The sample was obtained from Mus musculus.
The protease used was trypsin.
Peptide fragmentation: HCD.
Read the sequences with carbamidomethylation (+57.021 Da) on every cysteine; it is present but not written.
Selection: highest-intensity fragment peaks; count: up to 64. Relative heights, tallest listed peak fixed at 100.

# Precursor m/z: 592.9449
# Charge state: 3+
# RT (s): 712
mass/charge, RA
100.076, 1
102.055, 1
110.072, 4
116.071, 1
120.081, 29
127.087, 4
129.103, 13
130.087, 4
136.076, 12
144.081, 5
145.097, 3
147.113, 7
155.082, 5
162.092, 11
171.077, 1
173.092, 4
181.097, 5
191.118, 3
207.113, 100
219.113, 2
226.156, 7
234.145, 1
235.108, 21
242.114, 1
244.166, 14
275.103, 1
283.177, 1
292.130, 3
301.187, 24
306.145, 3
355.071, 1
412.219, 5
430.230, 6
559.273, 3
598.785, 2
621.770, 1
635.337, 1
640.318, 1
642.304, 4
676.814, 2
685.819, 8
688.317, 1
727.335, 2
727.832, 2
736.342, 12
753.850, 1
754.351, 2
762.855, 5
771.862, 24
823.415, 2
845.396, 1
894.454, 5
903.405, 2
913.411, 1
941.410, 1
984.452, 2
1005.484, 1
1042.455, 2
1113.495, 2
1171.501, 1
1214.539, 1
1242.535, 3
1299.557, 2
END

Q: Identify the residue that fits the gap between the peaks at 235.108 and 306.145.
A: Here the gap is 71.037, a match for alanine (A) with its residue mass of 71.037.

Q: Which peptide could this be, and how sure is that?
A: SFATSSHRNTEEEGPK (prob. 99%)

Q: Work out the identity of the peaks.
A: Imm-E (102.055), Imm-H (110.072), Imm-F (120.081), GP-CO internal (127.087), y(1)-H2O (129.103), y(1)-NH3 (130.087), AT-CO internal (145.097), y(1) (147.113), GP internal (155.082), AT internal (173.092), FA-CO internal (191.118), a(2) (207.113), FA internal (219.113), y(2)-H2O (226.156), b(2) (235.108), y(2) (244.166), y(3)-H2O (283.177), y(3) (301.187), b(3) (306.145), y(4)-H2O (412.219), y(4) (430.230), y(5) (559.273), y(10)^2+ (598.785), y(11)^2+ (642.304), y(12)-H2O^2+ (676.814), y(12)^2+ (685.819), y(6) (688.317), y(13)-H2O^2+ (727.335), y(13)-NH3^2+ (727.832), y(13)^2+ (736.342), y(14)-H2O^2+ (762.855), y(14)^2+ (771.862), y(15)^2+ (845.396), y(8) (903.405)

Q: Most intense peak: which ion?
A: The peak at m/z 207.113 comes from a(2), that is, the first 2 residues (SF), charge 1+, minus CO.

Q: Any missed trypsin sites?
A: No cut occurred after R8, so the count is 1.